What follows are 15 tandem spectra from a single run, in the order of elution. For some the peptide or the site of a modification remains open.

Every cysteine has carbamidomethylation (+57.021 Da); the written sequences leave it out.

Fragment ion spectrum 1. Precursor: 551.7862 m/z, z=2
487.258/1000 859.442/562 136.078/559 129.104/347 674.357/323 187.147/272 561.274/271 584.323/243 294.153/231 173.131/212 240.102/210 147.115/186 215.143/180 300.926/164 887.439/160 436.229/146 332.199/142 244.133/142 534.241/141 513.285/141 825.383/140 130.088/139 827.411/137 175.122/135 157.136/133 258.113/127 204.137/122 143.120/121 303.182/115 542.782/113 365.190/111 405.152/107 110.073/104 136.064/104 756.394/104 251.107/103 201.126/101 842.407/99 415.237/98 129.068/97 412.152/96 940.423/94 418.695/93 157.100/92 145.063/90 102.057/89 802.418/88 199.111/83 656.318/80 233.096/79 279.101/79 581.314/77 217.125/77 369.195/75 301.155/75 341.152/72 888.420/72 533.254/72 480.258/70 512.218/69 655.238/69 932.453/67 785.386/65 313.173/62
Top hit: SGVGQLNDGAGK [near certain]
Elemental formula: C44H75N15O18
Explained intensity: 28%
Measured neutral mass: 1101.558 Da
Marked peaks: 147.115: y_1, 204.137: y_2, 332.199: y_4, 561.274: y_6, 674.357: y_7, 802.418: y_8, 859.442: y_9, 145.063: b_2, 244.133: b_3, 301.155: b_4, 129.104: y_1-H2O, 130.088: y_1-NH3, 785.386: y_8-NH3, 842.407: y_9-NH3, 542.782: precursor-H2O++

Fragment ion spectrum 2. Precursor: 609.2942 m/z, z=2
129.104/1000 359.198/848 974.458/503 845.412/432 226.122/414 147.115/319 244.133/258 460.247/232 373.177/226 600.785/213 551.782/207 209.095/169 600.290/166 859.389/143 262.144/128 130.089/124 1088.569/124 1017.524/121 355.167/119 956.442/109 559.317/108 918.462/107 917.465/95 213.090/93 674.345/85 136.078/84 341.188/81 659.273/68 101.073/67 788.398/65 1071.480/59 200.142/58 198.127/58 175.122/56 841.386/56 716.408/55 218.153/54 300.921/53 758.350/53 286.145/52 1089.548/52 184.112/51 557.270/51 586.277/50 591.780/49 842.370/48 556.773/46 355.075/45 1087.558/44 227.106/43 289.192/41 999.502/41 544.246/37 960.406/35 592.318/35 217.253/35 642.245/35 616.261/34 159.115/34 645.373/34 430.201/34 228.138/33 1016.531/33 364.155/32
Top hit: DKEGNDVTPDK [near certain]
Elemental formula: C49H80N14O22
Explained intensity: 77%
Protein match: UPF0291 protein BTBSAS_100005 (BTBSAS_100005, A0A1D2LT98)
Measured neutral mass: 1216.574 Da
Marked peaks: 147.115: y_1, 262.144: y_2, 359.198: y_3, 460.247: y_4, 559.317: y_5, 674.345: y_6, 788.398: y_7, 845.412: y_8, 974.458: y_9, 551.782: y_10++, 244.133: b_2, 373.177: b_3, 430.201: b_4, 544.246: b_5, 659.273: b_6, 758.350: b_7, 859.389: b_8, 956.442: b_9, 1071.480: b_10, 129.104: y_1-H2O, 130.089: y_1-NH3, 341.188: y_3-H2O, 226.122: b_2-H2O, 227.106: b_2-NH3, 355.167: b_3-H2O, 642.245: b_6-NH3, 841.386: b_8-H2O, 842.370: b_8-NH3, 600.290: precursor-H2O++, 600.785: precursor-NH3++, 213.090: internal PD

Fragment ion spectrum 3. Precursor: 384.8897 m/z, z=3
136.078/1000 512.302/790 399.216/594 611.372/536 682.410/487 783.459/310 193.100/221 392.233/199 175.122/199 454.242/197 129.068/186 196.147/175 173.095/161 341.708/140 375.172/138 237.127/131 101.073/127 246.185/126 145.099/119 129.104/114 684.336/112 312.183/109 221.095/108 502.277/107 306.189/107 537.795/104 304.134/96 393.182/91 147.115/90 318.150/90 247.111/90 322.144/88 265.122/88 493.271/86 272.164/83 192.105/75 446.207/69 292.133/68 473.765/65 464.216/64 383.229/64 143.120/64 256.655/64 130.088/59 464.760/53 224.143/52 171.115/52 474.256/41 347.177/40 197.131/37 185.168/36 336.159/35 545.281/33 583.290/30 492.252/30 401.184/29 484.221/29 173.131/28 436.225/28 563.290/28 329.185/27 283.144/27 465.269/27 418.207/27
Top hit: unknown
Measured neutral mass: 1151.647 Da

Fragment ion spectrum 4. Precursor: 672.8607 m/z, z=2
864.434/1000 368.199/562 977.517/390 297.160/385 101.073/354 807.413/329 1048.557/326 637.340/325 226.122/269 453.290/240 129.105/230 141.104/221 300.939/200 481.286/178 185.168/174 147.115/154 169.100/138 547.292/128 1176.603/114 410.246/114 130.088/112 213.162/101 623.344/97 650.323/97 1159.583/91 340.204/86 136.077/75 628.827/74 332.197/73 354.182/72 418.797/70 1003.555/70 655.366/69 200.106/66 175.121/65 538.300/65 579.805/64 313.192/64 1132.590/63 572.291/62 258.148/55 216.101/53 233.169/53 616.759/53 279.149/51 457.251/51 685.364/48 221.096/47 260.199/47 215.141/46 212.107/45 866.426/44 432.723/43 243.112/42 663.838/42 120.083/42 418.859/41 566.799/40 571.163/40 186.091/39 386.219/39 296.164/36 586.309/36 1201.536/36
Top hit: APQAIGPYSQGQK [near certain]
Elemental formula: C59H93N17O19
Explained intensity: 75%
Protein match: RidA family protein (CNY62_01245, A0A1D2LZJ1)
Measured neutral mass: 1343.707 Da
Marked peaks: 147.115: y_1, 332.197: y_3, 547.292: y_5, 807.413: y_7, 864.434: y_8, 432.723: y_8++, 977.517: y_9, 1048.557: y_10, 637.340: y_12++, 169.100: b_2, 297.160: b_3, 368.199: b_4, 481.286: b_5, 129.105: y_1-H2O, 130.088: y_1-NH3, 258.148: y_2-NH3, 1159.583: y_11-NH3, 579.805: y_11-H2O++, 628.827: y_12-NH3++, 279.149: b_3-H2O, 141.104: a_2, 340.204: a_4, 453.290: a_5, 186.091: internal QG, 200.106: internal QA, 216.101: internal SQ, 226.122: internal PQ, 313.192: internal QAI, 410.246: internal PQAI, 101.073: immonium Q, 136.077: immonium Y

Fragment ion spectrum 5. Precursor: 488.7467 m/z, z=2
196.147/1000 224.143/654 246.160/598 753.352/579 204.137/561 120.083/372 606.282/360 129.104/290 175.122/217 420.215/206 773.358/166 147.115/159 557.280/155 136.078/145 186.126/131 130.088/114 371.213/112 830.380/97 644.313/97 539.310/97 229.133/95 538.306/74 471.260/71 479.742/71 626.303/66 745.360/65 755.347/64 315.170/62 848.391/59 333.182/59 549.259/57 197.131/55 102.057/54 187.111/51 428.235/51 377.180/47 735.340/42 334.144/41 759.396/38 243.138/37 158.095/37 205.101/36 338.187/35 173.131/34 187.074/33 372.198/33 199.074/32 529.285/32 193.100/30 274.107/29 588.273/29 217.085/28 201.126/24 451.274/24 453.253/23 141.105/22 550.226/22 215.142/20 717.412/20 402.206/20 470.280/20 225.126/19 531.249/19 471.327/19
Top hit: unidentified
Measured neutral mass: 975.479 Da

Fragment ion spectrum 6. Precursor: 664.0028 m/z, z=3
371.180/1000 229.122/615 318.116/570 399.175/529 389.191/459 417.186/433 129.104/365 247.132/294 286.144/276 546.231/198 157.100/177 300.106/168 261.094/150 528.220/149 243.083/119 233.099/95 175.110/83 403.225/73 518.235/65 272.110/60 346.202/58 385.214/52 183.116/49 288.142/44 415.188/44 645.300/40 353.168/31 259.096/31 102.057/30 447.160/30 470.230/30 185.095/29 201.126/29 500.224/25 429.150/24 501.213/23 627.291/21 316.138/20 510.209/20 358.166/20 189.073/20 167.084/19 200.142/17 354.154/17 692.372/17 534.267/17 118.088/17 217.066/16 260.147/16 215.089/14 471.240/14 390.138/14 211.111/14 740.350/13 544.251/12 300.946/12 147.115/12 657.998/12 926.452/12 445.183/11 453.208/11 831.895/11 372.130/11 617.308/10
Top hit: QVVEELSPDHYPYEGVK as its M+1 isotope [long shot]
Measured neutral mass: 1988.987 Da (M+1 peak)
Marked peaks: 147.115: y_1, 692.372: y_6, 831.895: y_14++, 211.111: b_2-NH3, 200.142: a_2

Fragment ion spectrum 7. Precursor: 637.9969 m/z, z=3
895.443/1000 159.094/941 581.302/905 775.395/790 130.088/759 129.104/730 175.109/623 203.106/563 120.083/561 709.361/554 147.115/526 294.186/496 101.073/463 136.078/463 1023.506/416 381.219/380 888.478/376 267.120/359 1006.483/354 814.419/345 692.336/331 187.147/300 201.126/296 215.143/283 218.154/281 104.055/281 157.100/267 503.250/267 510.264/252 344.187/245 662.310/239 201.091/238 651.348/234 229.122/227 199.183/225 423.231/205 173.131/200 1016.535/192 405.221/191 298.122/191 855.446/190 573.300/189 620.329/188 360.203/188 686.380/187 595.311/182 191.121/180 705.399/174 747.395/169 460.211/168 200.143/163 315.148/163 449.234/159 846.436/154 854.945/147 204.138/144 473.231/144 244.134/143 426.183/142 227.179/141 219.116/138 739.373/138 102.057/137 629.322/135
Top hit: TTTDKDLIQWQAEYAK as its M+1 isotope [near certain]
Elemental formula: C85H131N21O29
Explained intensity: 68%
Protein match: DNA replication and repair protein RecF (recF, A0A1D2LGQ6)
Measured neutral mass: 1910.969 Da (M+1 peak)
Marked peaks: 147.115: y_1, 218.154: y_2, 381.219: y_3, 510.264: y_4, 581.302: y_5, 709.361: y_6, 895.443: y_7, 1023.506: y_8, 854.945: y_14++, 203.106: b_2, 662.310: b_6, 775.395: b_7, 888.478: b_8, 1016.535: b_9, 129.104: y_1-H2O, 130.088: y_1-NH3, 200.143: y_2-H2O, 201.126: y_2-NH3, 692.336: y_6-NH3, 1006.483: y_8-NH3, 503.250: y_8-H2O++, 846.436: y_14-NH3++, 175.109: a_2, 747.395: a_7, 199.183: internal LI-CO, 201.091: internal AE, 227.179: internal LI, 229.122: internal DL, 244.134: internal DK, 315.148: internal QW, 460.211: internal TDKD, 101.073: immonium Q, 102.057: immonium E, 136.078: immonium Y, 159.094: immonium W, 855.446: y_14++ isotope

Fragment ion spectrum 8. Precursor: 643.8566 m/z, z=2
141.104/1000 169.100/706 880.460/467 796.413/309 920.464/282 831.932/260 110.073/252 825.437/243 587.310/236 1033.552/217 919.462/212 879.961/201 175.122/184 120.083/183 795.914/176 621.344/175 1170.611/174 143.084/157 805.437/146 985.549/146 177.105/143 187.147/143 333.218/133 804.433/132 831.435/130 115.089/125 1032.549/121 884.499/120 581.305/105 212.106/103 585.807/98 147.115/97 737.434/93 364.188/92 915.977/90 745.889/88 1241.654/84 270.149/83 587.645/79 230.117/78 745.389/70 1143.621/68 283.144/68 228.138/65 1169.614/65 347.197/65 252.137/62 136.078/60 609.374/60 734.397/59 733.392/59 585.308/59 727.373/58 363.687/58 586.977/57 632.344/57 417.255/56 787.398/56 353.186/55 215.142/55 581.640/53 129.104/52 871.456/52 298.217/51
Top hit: AASATFQYISVK as its M+1 isotope [very likely]
Elemental formula: C59H92N14O18
Explained intensity: 17%
Protein match: Peptidase M23 domain-containing protein (CNY62_01460, A0A1D2L760)
Measured neutral mass: 1285.699 Da (M+1 peak)
Marked peaks: 147.115: y_1, 333.218: y_3, 609.374: y_5, 737.434: y_6, 884.499: y_7, 985.549: y_8, 1143.621: y_10, 143.084: b_2, 230.117: b_3, 129.104: y_1-H2O, 212.106: b_3-H2O, 283.144: b_4-H2O, 115.089: a_2, 120.083: immonium F, 136.078: immonium Y

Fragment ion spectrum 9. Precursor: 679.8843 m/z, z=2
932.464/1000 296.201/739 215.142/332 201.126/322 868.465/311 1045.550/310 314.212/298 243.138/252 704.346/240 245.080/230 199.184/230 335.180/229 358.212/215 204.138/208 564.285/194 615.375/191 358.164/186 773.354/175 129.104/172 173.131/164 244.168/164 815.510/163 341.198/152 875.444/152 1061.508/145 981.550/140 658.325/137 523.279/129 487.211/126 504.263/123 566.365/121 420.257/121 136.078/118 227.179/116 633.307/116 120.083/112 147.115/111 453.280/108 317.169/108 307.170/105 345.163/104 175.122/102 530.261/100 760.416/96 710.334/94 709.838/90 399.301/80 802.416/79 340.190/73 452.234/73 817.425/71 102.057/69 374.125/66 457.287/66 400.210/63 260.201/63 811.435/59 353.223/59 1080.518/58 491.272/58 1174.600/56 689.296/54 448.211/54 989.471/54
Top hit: LSIIGN(+0.98)GM(+15.99)VVNPK [near certain]
Elemental formula: C59H103N15O19S
Explained intensity: 43%
Protein match: Adenylosuccinate synthetase (purA, A0A1D2LGJ9)
Measured neutral mass: 1357.754 Da
Marked peaks: 147.115: y_1, 244.168: y_2, 358.212: y_3, 457.287: y_4, 760.416: y_7, 875.444: y_8, 932.464: y_9, 1045.550: y_10, 523.279: y_10++, 201.126: b_2, 314.212: b_3, 129.104: y_1-H2O, 868.465: y_9-CH4SO, 981.550: y_10-CH4SO, 296.201: b_3-H2O, 173.131: a_2

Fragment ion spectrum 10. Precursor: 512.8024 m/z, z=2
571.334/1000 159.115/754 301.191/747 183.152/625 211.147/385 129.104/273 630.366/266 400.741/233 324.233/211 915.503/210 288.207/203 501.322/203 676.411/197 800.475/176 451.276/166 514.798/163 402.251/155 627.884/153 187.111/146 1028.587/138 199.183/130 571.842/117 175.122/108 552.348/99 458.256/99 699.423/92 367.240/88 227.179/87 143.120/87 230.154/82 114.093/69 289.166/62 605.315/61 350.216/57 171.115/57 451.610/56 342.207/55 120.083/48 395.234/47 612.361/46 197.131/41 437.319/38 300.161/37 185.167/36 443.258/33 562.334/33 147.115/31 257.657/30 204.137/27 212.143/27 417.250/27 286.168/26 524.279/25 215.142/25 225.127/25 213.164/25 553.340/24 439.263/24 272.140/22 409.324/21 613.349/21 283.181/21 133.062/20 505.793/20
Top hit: (-18.01)-EIGLEVLNR [likely]
Measured neutral mass: 1023.590 Da
Marked peaks: 175.122: y_1, 289.166: y_2, 402.251: y_3, 501.322: y_4, 630.366: y_5, 800.475: y_7, 400.741: y_7++, 225.127: b_2, 395.234: b_4, 524.279: b_5, 272.140: y_2-NH3, 612.361: y_5-H2O, 197.131: a_2, 367.240: a_4

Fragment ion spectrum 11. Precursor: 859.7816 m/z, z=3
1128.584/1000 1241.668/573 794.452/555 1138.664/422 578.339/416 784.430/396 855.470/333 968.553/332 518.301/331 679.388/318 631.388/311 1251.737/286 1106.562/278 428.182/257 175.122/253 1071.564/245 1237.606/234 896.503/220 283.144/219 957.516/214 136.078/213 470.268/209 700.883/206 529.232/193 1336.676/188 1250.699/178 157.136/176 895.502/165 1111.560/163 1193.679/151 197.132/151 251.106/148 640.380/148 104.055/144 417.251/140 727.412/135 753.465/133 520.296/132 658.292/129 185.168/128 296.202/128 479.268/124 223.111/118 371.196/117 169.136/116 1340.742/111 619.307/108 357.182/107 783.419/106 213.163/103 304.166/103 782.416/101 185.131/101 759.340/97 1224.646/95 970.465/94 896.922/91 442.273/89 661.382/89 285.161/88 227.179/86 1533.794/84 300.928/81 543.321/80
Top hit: D(-18.01)GKPVVTPSQDMVLGNYYLTLER [very likely]
Elemental formula: C115H181N29O36S
Explained intensity: 59%
Protein match: DNA-directed RNA polymerase subunit beta' (rpoC, P77839)
Measured neutral mass: 2576.323 Da
Marked peaks: 175.122: y_1, 304.166: y_2, 417.251: y_3, 518.301: y_4, 631.388: y_5, 794.452: y_6, 957.516: y_7, 1071.564: y_8, 1128.584: y_9, 1241.668: y_10, 1340.742: y_11, 283.144: b_3, 479.268: b_5, 578.339: b_6, 679.388: b_7, 1106.562: b_11, 1237.606: b_12, 619.307: b_12++, 1336.676: b_13, 1111.560: y_9-NH3, 1224.646: y_10-NH3, 661.382: b_7-H2O, 169.136: internal PV-CO, 185.168: internal VL-CO, 197.132: internal PV, 213.163: internal VL, 285.161: internal LGN, 296.202: internal PVV, 428.182: internal PSQD, 658.292: internal PSQDMV, 104.055: immonium M, 136.078: immonium Y

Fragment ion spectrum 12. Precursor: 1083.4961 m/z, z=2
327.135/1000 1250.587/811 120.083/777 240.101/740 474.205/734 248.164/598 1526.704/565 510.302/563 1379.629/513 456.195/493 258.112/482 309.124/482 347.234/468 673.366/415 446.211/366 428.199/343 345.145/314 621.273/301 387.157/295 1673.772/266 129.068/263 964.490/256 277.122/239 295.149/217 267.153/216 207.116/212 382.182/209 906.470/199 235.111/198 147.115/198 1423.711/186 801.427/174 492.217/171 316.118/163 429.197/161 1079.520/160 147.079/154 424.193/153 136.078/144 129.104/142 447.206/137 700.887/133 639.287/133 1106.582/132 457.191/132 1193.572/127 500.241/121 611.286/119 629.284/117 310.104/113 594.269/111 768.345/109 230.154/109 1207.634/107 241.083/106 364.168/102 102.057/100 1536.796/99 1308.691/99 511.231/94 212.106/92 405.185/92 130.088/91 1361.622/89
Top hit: EQSFFFEGNDYQYYVTK as its M+1 isotope [near certain]
Elemental formula: C102H133N21O32
Explained intensity: 72%
Measured neutral mass: 2164.978 Da (M+1 peak)
Marked peaks: 147.115: y_1, 248.164: y_2, 347.234: y_3, 510.302: y_4, 673.366: y_5, 801.427: y_6, 964.490: y_7, 1079.520: y_8, 1193.572: y_9, 1250.587: y_10, 1379.629: y_11, 1526.704: y_12, 1673.772: y_13, 258.112: b_2, 345.145: b_3, 492.217: b_4, 639.287: b_5, 129.104: y_1-H2O, 130.088: y_1-NH3, 230.154: y_2-H2O, 1361.622: y_11-H2O, 240.101: b_2-H2O, 241.083: b_2-NH3, 327.135: b_3-H2O, 474.205: b_4-H2O, 621.273: b_5-H2O, 768.345: b_6-H2O, 102.057: a_1, 207.116: internal SF-CO, 235.111: internal SF, 267.153: internal FF-CO, 277.122: internal FE, 295.149: internal FF, 364.168: internal SFF-H2O, 382.182: internal SFF, 424.193: internal FFE, 120.083: immonium F, 136.078: immonium Y

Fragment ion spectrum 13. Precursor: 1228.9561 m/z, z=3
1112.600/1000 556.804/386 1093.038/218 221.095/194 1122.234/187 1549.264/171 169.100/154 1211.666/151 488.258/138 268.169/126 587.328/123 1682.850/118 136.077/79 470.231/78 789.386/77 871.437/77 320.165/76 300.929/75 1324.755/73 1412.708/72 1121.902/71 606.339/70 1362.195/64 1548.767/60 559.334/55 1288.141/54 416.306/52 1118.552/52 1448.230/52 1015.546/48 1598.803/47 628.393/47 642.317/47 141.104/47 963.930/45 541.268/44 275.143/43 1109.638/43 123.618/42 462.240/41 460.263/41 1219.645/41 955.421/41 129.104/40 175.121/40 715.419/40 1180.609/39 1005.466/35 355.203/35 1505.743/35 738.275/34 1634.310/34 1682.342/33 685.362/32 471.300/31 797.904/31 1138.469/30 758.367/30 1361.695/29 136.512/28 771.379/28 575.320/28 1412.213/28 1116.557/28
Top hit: YGVPAVSDATFSEIN(+0.98)TEDYDALLVPGGWSPDKLR as its M+1 isotope [very likely]
Elemental formula: C166H247N39O56
Explained intensity: 74%
Protein match: Deglycase general stress protecting enzyme (pfpI, A0A1D2L6T8)
Measured neutral mass: 3683.846 Da (M+1 peak)
Marked peaks: 175.121: y_1, 416.306: y_3, 628.393: y_5, 715.419: y_6, 1015.546: y_9, 1112.600: y_10, 556.804: y_10++, 1211.666: y_11, 606.339: y_11++, 1324.755: y_12, 1180.609: y_21++, 1362.195: y_24++, 1412.708: y_25++, 1448.230: y_26++, 1505.743: y_27++, 1549.264: y_28++, 1598.803: y_29++, 1634.310: y_30++, 1682.850: y_31++, 1122.234: y_31+++, 221.095: b_2, 320.165: b_3, 488.258: b_5, 587.328: b_6, 789.386: b_8, 771.379: b_8-H2O, 460.263: a_5, 559.334: a_6, 141.104: internal PA-CO, 169.100: internal PA, 268.169: internal VPA, 355.203: internal PAVS, 470.231: internal PAVSD, 541.268: internal PAVSDA, 136.077: immonium Y

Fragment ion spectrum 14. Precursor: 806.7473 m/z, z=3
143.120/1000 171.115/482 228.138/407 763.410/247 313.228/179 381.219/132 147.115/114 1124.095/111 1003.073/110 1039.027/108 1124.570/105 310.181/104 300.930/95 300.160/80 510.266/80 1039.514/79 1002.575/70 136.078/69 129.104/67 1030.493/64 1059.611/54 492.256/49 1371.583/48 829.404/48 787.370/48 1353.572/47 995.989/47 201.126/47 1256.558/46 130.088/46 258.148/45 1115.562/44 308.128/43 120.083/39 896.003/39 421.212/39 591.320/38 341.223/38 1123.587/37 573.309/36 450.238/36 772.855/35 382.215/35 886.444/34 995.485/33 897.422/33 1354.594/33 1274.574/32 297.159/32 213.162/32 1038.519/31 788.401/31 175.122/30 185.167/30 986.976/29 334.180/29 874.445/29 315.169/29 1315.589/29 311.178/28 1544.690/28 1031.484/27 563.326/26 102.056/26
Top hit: AVGLSGYLLGVNPFDQPGVEAYK, carrying an aluminium ion in place of three protons (+23.958 Da) at an undetermined site [very likely]
Protein match: Glucose-6-phosphate isomerase (pgi, A0A1D2LA04)
Measured neutral mass: 2417.220 Da
Marked peaks: 147.115: y_1, 310.181: y_2, 381.219: y_3, 510.266: y_4, 763.410: y_7, 1274.574: y_11, 772.855: y_14++, 829.404: y_15++, 995.989: y_18++, 1039.514: y_19++, 1124.570: y_21++, 171.115: b_2, 228.138: b_3, 341.223: b_4, 129.104: y_1-H2O, 130.088: y_1-NH3, 492.256: y_4-H2O, 591.320: y_5-H2O, 874.445: y_8-NH3, 1256.558: y_11-H2O, 986.976: y_18-H2O++, 1030.493: y_19-H2O++, 1115.562: y_21-H2O++, 143.120: a_2, 313.228: a_4, 201.126: internal LS, 258.148: internal GLS, 300.160: internal VEA, 308.128: internal SGY, 311.178: internal VNP, 315.169: internal GLSG, 334.180: internal GYL, 382.215: internal QPGV, 421.212: internal LSGY, 102.056: immonium E, 120.083: immonium F, 136.078: immonium Y

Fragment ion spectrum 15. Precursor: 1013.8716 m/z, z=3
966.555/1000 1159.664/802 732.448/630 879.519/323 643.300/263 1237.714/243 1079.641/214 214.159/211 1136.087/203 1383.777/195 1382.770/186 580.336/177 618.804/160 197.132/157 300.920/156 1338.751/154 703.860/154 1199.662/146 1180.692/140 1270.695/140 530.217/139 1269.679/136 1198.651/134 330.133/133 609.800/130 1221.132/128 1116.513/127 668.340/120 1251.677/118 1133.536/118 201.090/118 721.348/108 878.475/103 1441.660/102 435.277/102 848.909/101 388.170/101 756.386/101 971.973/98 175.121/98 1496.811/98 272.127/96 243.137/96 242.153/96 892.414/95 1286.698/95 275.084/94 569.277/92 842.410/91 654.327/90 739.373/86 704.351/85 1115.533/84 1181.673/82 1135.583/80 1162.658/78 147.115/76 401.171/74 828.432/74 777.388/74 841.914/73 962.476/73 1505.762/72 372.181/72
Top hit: QIDSFEYHLPVELETGTISFPTVFIR as its M+1 isotope [very likely]
Elemental formula: C142H212N32O42
Explained intensity: 43%
Protein match: glutaminase (pdxT, A0A1D2L149)
Measured neutral mass: 3038.593 Da (M+1 peak)
Marked peaks: 175.121: y_1, 435.277: y_3, 732.448: y_6, 879.519: y_7, 966.555: y_8, 1079.641: y_9, 1180.692: y_10, 1237.714: y_11, 1338.751: y_12, 242.153: b_2, 1133.536: b_9, 1115.533: b_9-H2O, 1116.513: b_9-NH3, 721.348: b_12-NH3++, 777.388: b_13-H2O++, 841.914: b_14-H2O++, 842.410: b_14-NH3++, 971.973: b_17-NH3++, 214.159: a_2, 197.132: internal PV, 243.137: internal EL, 372.181: internal ELE

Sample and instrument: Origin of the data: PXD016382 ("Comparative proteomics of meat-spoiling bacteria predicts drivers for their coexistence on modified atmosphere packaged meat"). Experimental condition: material: bacterial cells; medium: meat simulation medium; time: exponential growth phase. Cleavage enzyme: trypsin. The spectra come from Q Exactive HF-X, and fragmentation was by HCD.